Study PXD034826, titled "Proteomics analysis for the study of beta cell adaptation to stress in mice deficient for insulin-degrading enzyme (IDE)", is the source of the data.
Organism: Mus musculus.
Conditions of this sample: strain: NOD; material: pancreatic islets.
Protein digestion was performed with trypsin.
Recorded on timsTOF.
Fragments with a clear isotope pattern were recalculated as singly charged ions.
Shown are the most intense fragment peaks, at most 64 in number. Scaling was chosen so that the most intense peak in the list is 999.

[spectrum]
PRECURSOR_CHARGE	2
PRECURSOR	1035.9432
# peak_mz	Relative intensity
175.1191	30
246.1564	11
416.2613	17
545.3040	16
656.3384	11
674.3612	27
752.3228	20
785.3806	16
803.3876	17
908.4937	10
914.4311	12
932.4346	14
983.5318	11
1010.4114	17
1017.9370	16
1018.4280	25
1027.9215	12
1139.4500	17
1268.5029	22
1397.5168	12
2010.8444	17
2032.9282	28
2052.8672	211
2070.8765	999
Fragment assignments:
  175.1191 y_1+
  246.1564 y_2+
  416.2613 y_4+
  545.3040 y_5+
  803.3876 y_7+
  932.4346 y_8+
  1010.4114 b_8+
  1139.4500 b_9+
  1268.5029 b_10+
  656.3384 y_6-H2O+
  785.3806 y_7-H2O+
  914.4311 y_8-H2O+
  2070.8765 precursor+
Leading candidate: AKQEEKEEEEEEEAVAR with a calcium ion in place of two protons (+37.947 Da); the site is not settled
Certainty: low, 40%
Other contenders: something unlisted - low, 60%
Measured neutral mass: 2069.872 Da